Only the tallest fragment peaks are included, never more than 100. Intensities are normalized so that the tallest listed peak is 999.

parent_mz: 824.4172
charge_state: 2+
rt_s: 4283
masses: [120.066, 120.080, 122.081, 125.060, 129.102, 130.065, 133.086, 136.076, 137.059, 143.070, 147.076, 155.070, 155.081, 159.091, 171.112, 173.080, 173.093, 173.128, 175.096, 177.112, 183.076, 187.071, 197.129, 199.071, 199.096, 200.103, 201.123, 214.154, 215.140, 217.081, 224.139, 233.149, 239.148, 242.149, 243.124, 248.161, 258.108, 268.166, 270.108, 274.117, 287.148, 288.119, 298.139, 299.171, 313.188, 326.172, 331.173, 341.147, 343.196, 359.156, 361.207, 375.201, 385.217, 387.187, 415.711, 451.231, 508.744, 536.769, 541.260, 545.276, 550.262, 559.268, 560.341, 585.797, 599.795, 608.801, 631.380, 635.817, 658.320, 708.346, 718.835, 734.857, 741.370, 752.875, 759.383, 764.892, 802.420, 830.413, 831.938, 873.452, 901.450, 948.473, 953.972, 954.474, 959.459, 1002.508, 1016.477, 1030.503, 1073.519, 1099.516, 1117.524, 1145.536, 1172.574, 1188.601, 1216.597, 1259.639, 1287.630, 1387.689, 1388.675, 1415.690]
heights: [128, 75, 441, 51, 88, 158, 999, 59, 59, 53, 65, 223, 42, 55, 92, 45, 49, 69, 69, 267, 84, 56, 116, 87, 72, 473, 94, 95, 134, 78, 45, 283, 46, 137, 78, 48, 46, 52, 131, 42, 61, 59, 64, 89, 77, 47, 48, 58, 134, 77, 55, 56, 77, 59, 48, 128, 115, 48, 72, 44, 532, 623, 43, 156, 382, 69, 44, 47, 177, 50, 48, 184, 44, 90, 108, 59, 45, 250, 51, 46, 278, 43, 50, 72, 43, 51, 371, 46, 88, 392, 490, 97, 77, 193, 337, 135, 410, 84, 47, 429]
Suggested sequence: DLRSWTAADTVAQIT [near certain]
Bond coverage: 10 of 14; Source protein: HLA class I histocompatibility antigen, alpha chain F (HLA-F, P30511); Residues: 150-164; Species: Homo sapiens; Neutral mass: 1646.820 Da; Stretches of unproven order: D1-R3, S4-T6
Ions assigned:
y1	120.066
internal-TA-H2O	155.081
imm(W)	159.091
internal-VA	171.112
internal-TA	173.093
internal-AD	187.071
internal-DT-H2O	199.071
internal-AQ	200.103
a2	201.123
internal-QI-CO	214.154
y2-H2O	215.140
internal-DT	217.081
y2	233.149
internal-QI	242.149
internal-AAD	258.108
internal-ADT-H2O	270.108
internal-SW	274.117
internal-ADT	288.119
internal-VAQ	299.171
internal-AQI	313.188
y3-H2O	343.196
internal-TAAD	359.156
y3	361.207
b3	385.217
internal-ADTV	387.187
b7 2+	415.711
b8 2+	451.231
b9 2+	508.744
b10-H2O 2+	550.262
b10 2+	559.268
b11-H2O 2+	599.795
b11 2+	608.801
b13 2+	708.346
b6-H2O	741.370
b6	759.383
b14 2+	764.892
a7	802.420
b7	830.413
a8	873.452
b8	901.450
b9	1016.477
b10-H2O	1099.516
b10	1117.524
a11	1188.601
b11	1216.597
a12	1259.639
b12	1287.630
a13	1387.689
b13	1415.690

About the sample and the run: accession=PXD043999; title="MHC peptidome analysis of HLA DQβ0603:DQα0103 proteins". Organism(s): Homo sapiens. HLA class II DQB1*06:03:DQA1*01:03 proteins were purified from two EBV-transformed B cell lines and their bound peptides were identified by LC-MS/MS. The question is which HLA class I derived peptides are presented, in a line strongly reactive to a patient serum versus a weakly reactive one. HLA-DQ peptides eluted from purified protein, C18 cartridge cleanup (0.1% TFA wash, 50% acetonitrile elution), nanoLC C18 60 min gradient, Q Exactive data-dependent CID MS/MS, label free. Sample conditions: material: EBV-transformed B cell line, HLA-DQ peptidome. Digestion protocol: none (no protease). Fragmentation was carried out by HCD, with Q Exactive as the instrument.